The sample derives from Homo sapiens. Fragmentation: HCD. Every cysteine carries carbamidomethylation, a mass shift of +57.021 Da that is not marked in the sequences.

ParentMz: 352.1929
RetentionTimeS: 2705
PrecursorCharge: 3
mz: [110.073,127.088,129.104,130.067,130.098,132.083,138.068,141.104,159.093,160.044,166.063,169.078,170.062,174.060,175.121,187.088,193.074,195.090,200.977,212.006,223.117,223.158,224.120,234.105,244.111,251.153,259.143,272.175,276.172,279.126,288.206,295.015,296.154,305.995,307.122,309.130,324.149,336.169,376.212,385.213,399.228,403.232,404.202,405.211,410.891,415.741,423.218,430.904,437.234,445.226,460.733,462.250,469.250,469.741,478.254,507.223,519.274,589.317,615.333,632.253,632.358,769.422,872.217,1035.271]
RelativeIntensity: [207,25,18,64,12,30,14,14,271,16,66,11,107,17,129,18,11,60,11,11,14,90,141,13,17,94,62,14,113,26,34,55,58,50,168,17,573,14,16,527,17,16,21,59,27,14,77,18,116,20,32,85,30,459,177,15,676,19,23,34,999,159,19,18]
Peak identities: 175.12: y1, 276.17: y2, 462.25: y3, 519.27: y4, 632.36: y5, 769.42: y6, 385.21: y6++, 478.25: y7++, 423.22: b3, 259.14: y2-NH3, 445.23: y3-NH3, 223.12: y3-NH3++, 615.33: y5-NH3, 376.21: y6-H2O++, 469.25: y7-H2O++, 469.74: y7-NH3++, 405.21: b3-H2O, 223.16: internal HL-CO, 244.11: internal GW, 251.15: internal HL, 296.15: internal WH-CO, 324.15: internal WH, 437.23: internal WHL, 110.07: immonium H, 159.09: immonium W
Call: VWHLGWTR
ID confidence: very strong, 99%
Chemical formula: C51H71N15O10; Mass error: +5.7 ppm; Explained intensity: 80%; Backbone bonds with an ion: 7 of 7; Neutral mass: 1053.557 Da; Order not shown by the fragments: none